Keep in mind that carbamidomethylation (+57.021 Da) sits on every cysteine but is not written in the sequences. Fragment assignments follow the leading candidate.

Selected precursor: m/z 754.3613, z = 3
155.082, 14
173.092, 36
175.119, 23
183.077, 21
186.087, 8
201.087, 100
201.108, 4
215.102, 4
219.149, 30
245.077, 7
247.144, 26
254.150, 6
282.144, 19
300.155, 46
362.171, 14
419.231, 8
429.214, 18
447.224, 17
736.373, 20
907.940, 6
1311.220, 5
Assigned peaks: 175.119 [y1], 201.087 [b2], 300.155 [b3], 447.224 [b4], 183.077 [b2-H2O], 282.144 [b3-H2O], 429.214 [b4-H2O], 173.092 [a2], 419.231 [a4], 155.082 [int(PG)], 215.102 [int(VD)], 219.149 [int(VF-CO)], 245.077 [int(DE)], 247.144 [int(VF)], 362.171 [int(FVD)]
Match: EAVFVDEPGPSSDEAREIASR (confidence 0.90)
PTMs: none | Matched intensity: 89% | Cleavages seen: 4 of 20 | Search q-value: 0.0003 | Measured neutral mass: 2260.062 Da | Order not shown by the fragments: E1-A2, V5-S20

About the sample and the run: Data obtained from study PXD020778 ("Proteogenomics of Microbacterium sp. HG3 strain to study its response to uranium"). Sample organism: Microbacterium sp. Experimental condition: strain: HG3. For digestion, trypsin was used. Mass spectrometer used: Q Exactive HF.